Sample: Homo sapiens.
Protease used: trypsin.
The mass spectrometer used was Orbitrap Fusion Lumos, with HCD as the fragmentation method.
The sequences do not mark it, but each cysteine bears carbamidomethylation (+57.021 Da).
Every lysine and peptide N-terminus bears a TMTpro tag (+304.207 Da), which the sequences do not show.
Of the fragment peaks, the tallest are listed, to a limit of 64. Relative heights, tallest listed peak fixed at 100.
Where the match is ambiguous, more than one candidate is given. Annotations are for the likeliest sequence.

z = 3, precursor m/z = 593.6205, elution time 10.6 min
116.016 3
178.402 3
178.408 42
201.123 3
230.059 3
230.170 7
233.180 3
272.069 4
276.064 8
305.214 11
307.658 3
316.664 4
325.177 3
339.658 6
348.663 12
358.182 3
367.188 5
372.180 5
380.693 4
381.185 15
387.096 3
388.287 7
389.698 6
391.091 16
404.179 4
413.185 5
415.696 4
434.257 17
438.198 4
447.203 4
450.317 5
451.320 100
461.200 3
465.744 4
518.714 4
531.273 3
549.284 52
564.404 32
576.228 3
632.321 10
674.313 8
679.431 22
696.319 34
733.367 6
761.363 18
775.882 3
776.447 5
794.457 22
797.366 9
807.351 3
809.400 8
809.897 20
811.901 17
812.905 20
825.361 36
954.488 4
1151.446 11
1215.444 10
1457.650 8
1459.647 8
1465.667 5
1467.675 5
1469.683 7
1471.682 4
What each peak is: 451.320 is y1, 564.404 is y2, 679.431 is y3, 794.457 is y4, 954.488 is y5, 434.257 is b1, 549.284 is b2, 696.319 is b3, 825.361 is b4, 1215.444 is b7, 776.447 is y4-H2O, 531.273 is b2-H2O, 632.321 is b3-CH4SO, 761.363 is b4-CH4SO, 807.351 is b4-H2O, 1151.446 is b7-CH4SO, 797.366 is a4, 276.064 is internal-CD, 391.091 is internal-CDD, 305.214 is cleaved tag
Candidates, best first:
#1 EDM[Oxidation]ECDDLK, secure, 99%
Mods: oxidation on M3 | Chemical formula: C60[13C]14H121N13[15N]4O28S2 | Theoretical neutral mass: 1777.8359 Da | Explained intensity: 58% | Bonds covered: 8 of 8 | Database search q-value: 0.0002 | Taxon: Homo sapiens | Measured neutral mass: 1777.840 Da